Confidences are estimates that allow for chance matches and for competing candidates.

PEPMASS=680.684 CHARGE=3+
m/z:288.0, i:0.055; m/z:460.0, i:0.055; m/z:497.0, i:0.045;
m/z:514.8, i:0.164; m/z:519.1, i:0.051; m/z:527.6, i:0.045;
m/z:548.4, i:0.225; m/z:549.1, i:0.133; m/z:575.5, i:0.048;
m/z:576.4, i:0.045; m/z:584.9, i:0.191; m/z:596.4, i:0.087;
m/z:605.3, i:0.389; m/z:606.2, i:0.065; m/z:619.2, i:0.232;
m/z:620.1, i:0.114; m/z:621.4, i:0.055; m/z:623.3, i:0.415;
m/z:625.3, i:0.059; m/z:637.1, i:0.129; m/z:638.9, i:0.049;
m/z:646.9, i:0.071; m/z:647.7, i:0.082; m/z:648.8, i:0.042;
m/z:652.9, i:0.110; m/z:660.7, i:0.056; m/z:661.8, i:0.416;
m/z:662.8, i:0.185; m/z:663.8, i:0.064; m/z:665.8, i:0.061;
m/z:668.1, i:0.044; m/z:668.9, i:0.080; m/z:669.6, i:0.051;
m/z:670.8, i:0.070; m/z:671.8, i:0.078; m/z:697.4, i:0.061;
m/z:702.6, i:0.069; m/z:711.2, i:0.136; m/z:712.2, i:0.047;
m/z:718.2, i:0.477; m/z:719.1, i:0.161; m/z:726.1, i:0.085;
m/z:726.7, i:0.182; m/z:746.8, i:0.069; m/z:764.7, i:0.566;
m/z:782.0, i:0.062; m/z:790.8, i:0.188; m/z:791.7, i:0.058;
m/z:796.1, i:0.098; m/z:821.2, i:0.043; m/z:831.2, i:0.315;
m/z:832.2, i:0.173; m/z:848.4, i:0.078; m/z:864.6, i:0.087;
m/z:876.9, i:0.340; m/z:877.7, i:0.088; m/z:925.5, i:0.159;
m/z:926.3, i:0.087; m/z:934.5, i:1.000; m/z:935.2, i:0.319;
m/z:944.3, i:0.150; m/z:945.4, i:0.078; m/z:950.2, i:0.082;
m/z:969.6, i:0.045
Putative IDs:
  TADGDEGGKHQLIVATVSGGK [99%]
PTMs: none
Elemental formula: C85H142N26O32
Calculated monoisotopic mass: 2039.0283 Da
Explained intensity: 60%
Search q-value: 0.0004
Species: Ceratopteris richardii
Order not shown by the fragments: T1-A2, G7-Q11, T16-K21
Ions assigned:
ion	m/z
y19++	934.5
y8	718.2
b13++	661.8
y19+++	623.3
b12++ or y12++	605.3
y18++	876.9
y9 or b9	831.2
y7	619.2
y18+++	584.9
y16++	790.8
y15++	726.7
y8 isotope	719.1
y19-H2O++	925.5
y10	944.3
b14++	711.2
b11++	549.1
y7 isotope	620.1
b13-H2O++	652.9
b12-H2O++ or y12-H2O++	596.4
b10-H2O	950.2
y17++	848.4
y10 isotope	945.4
b15++	746.8
b5	460.0
b3	288.0

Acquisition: Material from Ceratopteris richardii was analysed. Sample details: run type: fraction series; material: frond extract; extract: native extract, size exclusion chromatography. The digest was prepared with trypsin. The spectra were recorded on Orbitrap Fusion. Fragment masses are of low resolution, good to about 0.5 m/z.